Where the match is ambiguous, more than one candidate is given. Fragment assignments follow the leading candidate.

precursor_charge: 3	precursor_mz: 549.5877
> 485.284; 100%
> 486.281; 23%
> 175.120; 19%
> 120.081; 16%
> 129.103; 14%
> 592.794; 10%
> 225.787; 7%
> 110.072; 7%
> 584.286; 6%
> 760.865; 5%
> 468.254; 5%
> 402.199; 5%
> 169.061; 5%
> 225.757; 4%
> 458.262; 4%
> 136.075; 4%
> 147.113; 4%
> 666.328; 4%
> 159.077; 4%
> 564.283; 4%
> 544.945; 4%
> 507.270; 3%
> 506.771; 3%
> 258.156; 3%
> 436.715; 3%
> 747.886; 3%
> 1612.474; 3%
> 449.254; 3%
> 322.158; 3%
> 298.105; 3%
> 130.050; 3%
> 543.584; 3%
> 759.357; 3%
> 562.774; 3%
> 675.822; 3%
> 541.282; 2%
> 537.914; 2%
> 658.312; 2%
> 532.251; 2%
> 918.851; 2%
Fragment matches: {"175.120": "y1 +R", "449.254": "y7^2", "506.771": "y8^2 +D", "564.283": "y9^2 +D", "592.794": "y10^2 +G", "666.328": "y11^2 +F", "759.357": "y13^2 +GE", "584.286": "y10-17^2", "169.061": "b2-18", "298.105": "b3-18", "159.077": "a2", "543.584": "parent-18^3", "120.081": "immonium F", "507.270": "y8^2 iso1"}
Suggested sequence: EGEFGDDSERPPRR
ID confidence: 99%
Mods: none
Chemical formula: C67H103N23O26
Theoretical neutral mass: 1645.7445 Da
Error: -1.9 ppm
Explained intensity: 28%
Cleavages seen: 7 of 13
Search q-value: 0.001

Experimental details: The sample material stems from Triticum aestivum. Digest: trypsin. Ions fragmented via HCD.